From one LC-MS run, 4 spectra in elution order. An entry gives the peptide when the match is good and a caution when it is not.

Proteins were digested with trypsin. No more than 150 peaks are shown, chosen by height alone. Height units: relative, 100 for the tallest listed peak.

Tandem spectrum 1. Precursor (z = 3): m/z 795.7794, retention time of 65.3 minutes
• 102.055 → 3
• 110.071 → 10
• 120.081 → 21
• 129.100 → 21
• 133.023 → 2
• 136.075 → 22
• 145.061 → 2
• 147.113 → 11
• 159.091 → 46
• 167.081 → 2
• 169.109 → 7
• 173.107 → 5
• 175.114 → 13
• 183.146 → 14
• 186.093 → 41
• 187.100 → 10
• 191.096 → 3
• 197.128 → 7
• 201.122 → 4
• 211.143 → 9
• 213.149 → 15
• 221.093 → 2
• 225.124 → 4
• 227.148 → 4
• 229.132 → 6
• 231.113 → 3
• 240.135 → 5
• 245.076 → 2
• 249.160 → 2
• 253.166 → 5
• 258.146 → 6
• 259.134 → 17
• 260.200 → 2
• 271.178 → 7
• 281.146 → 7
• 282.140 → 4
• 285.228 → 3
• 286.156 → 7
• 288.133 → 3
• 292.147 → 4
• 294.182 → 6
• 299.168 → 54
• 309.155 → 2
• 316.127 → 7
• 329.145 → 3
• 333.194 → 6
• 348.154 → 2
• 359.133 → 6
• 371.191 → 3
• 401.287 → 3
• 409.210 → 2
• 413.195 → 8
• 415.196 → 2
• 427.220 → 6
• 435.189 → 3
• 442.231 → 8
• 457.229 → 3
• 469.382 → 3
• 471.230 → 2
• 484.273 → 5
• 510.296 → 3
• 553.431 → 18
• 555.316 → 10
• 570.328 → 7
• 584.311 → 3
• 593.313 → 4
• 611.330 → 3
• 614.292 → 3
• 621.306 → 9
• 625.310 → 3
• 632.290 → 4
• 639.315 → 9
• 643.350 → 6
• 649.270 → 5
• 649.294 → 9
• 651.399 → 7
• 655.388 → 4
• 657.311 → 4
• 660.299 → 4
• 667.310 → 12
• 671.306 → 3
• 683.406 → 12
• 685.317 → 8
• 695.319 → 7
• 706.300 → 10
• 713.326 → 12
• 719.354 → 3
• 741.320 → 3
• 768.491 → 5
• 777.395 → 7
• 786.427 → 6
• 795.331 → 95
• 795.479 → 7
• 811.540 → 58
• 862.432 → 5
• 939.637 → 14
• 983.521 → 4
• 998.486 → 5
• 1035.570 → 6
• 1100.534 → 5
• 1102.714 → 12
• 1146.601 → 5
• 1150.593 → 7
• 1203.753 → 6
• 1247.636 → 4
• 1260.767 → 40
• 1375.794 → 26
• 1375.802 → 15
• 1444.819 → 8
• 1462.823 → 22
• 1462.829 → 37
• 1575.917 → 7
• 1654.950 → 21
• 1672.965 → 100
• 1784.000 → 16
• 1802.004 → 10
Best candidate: NAIVWEPLSN(deam)GTYKPTLVLLR
Match probability: 0.99
Lower-ranked matches: none
Marked peaks: 102.055: imm E, 136.075: imm Y, 159.091: imm W, 201.122: internal LS, 211.143: internal PL, 271.178: a3, 286.156: internal VW, 288.133: internal WE-28, 299.168: b3, 316.127: internal WE, 401.287: y3, 415.196: internal VWE, 427.220: internal EPLS, 811.540: y7, 939.637: y8, 1035.570: y18-17^2, 1203.753: y10, 1260.767: y11, 1375.794: y12, 1444.819: y13-18, 1462.829: y13, 1575.917: y14, 1654.950: y15-18, 1672.965: y15, 1784.000: y16-18, 1802.004: y16

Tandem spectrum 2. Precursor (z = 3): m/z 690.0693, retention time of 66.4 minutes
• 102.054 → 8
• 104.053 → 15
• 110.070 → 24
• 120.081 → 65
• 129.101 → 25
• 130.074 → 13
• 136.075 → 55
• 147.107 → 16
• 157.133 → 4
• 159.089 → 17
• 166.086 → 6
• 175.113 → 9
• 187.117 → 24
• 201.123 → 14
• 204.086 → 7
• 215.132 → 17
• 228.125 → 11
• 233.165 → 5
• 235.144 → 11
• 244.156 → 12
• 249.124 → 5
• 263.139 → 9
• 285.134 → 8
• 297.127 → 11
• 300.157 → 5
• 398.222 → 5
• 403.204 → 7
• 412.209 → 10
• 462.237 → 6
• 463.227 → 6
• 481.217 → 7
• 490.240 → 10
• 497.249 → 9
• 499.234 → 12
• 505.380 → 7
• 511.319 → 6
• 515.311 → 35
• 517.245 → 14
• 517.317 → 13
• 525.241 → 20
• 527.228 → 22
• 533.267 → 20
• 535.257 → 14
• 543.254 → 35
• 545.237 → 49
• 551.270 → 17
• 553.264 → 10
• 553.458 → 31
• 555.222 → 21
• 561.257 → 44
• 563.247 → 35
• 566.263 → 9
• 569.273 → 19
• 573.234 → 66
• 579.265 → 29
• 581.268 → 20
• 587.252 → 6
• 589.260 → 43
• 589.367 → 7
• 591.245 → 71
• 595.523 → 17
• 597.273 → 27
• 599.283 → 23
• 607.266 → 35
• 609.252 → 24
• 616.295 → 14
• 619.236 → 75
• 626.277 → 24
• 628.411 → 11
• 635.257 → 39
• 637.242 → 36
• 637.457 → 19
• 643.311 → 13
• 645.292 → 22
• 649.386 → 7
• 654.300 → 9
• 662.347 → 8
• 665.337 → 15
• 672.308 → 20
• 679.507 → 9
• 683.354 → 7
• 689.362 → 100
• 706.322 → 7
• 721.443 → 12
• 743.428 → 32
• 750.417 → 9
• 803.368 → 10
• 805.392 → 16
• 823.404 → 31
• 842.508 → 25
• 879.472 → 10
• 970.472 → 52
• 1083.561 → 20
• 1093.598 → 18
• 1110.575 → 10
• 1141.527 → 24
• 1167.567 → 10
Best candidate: VYSPHVLTLTLVDLPGLTK as its M+2 isotope
Match probability: 0.75
Lower-ranked matches: none
Marked peaks: 110.070: imm H, 136.075: imm Y, 201.123: y4-17^2, 235.144: a2, 263.139: b2, 515.311: y5, 566.263: b5-18, 628.411: y6, 665.337: b6-18, 683.354: b6, 743.428: y7, 842.508: y8, 879.472: b8-18, 1093.598: b10-18

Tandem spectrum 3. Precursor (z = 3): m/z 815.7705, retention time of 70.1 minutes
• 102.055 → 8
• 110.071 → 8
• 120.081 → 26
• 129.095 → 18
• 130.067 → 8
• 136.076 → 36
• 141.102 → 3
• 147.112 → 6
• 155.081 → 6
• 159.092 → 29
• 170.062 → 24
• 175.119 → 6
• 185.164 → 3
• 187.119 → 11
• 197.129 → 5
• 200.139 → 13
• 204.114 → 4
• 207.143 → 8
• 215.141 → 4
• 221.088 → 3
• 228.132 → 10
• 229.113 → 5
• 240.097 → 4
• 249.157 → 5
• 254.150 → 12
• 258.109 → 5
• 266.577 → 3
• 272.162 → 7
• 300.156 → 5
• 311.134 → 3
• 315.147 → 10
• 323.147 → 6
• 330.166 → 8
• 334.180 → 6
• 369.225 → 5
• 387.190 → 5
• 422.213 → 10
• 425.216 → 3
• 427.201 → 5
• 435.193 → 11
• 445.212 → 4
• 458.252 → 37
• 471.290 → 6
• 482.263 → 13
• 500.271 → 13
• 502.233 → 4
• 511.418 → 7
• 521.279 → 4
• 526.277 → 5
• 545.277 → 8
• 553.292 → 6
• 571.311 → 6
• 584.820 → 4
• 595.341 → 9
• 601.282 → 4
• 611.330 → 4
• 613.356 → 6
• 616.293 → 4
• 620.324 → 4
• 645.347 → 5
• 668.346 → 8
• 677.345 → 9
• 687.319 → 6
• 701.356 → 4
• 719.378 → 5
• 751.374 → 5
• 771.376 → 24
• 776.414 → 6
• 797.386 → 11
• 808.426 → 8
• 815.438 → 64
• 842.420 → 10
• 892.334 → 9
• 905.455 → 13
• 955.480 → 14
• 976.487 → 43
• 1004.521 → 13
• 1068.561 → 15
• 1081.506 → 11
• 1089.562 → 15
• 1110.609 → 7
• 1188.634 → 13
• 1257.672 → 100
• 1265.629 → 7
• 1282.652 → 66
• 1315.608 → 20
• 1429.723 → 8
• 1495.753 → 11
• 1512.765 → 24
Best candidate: ANHVPTVEQLVPGVVEVLEGSGSK
Match probability: 0.99
Lower-ranked matches: none
Marked peaks: 102.055: imm E, 110.071: imm H, 147.112: y1, 254.150: internal VPG, 300.156: internal LEG, 323.147: b3, 330.166: y7-18^2, 422.213: b4, 482.263: internal PGVVE, 502.233: b5-17, 545.277: b10^2, 620.324: b6, 677.345: y7, 719.378: b7, 776.414: y8, 905.455: y9, 976.487: b9, 1004.521: y10, 1089.562: b10, 1188.634: b11, 1257.672: y13

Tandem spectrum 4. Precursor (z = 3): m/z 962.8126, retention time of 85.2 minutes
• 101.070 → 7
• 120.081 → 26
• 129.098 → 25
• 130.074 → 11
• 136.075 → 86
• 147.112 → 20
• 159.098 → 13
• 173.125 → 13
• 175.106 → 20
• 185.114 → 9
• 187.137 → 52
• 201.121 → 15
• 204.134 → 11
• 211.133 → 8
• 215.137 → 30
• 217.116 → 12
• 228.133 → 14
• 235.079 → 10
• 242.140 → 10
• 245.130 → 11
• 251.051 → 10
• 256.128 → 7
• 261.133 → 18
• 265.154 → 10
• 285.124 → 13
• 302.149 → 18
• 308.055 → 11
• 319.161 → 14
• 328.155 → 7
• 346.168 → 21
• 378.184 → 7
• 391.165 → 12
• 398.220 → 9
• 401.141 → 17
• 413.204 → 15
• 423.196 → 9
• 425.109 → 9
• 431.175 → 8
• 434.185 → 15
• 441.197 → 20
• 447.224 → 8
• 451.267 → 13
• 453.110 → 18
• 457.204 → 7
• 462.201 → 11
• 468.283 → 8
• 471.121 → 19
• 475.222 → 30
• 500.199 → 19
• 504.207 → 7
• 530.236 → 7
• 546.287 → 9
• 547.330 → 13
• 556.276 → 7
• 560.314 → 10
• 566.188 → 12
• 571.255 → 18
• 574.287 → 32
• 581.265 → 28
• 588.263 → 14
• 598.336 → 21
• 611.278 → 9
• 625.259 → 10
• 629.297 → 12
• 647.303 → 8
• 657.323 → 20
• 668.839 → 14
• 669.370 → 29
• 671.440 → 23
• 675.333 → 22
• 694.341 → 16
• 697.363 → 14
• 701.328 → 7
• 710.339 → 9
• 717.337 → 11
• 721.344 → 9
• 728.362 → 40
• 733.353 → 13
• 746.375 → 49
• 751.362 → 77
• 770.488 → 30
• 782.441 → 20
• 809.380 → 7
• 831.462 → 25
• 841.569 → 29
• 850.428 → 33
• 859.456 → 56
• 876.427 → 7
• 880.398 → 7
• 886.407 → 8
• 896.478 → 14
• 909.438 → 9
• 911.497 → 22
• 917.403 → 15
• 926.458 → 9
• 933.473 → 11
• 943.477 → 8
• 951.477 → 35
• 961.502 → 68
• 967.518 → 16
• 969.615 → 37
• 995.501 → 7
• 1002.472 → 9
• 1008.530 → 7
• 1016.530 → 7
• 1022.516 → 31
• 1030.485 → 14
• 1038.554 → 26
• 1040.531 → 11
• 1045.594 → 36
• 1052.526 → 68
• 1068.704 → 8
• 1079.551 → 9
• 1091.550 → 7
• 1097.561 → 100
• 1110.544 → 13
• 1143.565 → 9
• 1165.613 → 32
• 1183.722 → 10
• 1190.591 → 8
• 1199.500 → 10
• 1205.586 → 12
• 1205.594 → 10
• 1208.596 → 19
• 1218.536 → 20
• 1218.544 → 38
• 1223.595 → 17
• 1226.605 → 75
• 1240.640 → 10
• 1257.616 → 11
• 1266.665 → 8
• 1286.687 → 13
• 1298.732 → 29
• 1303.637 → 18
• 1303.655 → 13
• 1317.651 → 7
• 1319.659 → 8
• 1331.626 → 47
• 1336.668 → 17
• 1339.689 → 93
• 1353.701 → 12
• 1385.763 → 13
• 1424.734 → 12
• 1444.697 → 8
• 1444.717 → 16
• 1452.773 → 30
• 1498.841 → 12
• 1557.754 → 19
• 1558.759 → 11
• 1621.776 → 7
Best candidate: VW(ox)LSFTHDTDILNYLTTVGLFDDGK
Match probability: 0.75
Lower-ranked matches: none
Marked peaks: 120.081: imm F, 136.075: imm Y, 147.112: y1, 204.134: y2, 302.149: b2, 319.161: y3, 434.185: y4, 694.341: y6, 733.353: y7-18, 751.362: y7, 850.428: y8, 909.438: b15-17^2, 933.473: y9-18, 951.477: y9, 1002.472: b8, 1052.526: y10, 1110.544: y20-18^2, 1165.613: y11, 1218.544: b10, 1303.637: a11, 1331.626: b11, 1444.717: b12